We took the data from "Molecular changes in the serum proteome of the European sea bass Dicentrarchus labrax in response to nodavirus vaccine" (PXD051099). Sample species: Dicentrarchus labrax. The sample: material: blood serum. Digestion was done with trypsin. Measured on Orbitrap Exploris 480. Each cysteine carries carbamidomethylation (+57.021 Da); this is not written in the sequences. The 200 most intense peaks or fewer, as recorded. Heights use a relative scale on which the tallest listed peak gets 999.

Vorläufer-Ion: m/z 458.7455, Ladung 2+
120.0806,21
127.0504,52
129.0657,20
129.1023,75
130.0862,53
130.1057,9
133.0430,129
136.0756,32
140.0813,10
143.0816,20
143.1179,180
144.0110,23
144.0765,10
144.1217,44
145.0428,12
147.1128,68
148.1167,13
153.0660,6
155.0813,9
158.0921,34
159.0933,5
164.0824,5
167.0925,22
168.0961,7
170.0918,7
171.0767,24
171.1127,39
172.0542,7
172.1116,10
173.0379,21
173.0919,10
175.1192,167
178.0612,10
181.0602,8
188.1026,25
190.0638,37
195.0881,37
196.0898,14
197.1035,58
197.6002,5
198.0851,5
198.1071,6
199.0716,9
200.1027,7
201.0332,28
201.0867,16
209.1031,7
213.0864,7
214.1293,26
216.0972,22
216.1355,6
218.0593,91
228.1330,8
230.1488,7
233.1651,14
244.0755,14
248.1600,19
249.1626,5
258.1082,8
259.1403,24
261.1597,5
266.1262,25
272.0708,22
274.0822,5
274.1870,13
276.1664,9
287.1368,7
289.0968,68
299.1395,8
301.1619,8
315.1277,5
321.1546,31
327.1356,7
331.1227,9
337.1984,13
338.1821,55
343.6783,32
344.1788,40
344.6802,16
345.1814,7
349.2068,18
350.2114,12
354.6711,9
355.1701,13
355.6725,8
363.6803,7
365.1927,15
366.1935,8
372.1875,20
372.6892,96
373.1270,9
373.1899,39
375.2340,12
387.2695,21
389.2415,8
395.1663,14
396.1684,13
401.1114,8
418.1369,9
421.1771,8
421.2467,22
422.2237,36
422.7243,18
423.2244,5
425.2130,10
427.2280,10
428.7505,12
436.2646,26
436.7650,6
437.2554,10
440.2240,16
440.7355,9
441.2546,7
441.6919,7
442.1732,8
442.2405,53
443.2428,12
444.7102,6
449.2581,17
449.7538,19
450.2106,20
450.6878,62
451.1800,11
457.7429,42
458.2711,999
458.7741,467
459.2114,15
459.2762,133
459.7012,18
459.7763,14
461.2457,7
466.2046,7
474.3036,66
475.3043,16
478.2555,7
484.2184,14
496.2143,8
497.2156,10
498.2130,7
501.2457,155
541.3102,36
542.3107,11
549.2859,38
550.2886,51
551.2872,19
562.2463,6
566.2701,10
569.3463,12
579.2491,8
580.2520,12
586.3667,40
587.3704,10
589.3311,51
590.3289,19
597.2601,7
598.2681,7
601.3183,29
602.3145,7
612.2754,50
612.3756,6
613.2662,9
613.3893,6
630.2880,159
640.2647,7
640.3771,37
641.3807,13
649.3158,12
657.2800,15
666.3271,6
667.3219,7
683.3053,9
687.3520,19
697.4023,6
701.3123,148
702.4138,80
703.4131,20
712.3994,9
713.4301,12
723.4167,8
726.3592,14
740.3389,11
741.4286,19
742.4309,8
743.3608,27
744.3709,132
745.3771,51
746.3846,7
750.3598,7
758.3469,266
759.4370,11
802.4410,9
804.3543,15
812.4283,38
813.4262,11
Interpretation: NTDQALVR (probable)
Theoretical neutral mass: 915.4774 Da; Precursor mass error: -1.0 ppm; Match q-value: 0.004; Protein match: Apolipoprotein Ba (apoba, A0A8C4DSJ0); Position in protein: 563-570; Neutral mass: 915.476 Da
Ion assignments:
158.0921,y1-NH3
159.0933,y1-NH3 M+1
175.1192,y1
188.1026,a2
198.0851,b2-H2O
199.0716,b2-NH3
216.0972,b2
274.1870,y2
331.1227,b3
387.2695,y3
569.3463,y5-NH3
586.3667,y5
587.3704,y5 M+1
802.4410,y7
Likely co-fragmented peptide: GRIDVVTR (2+), giving b2 214.1293, y2 276.1664, y3 375.2340, b4 442.2405, y4 474.3036, b5 541.3102, y5 589.3311, b6 640.3771, y6 702.4138, b7 741.4286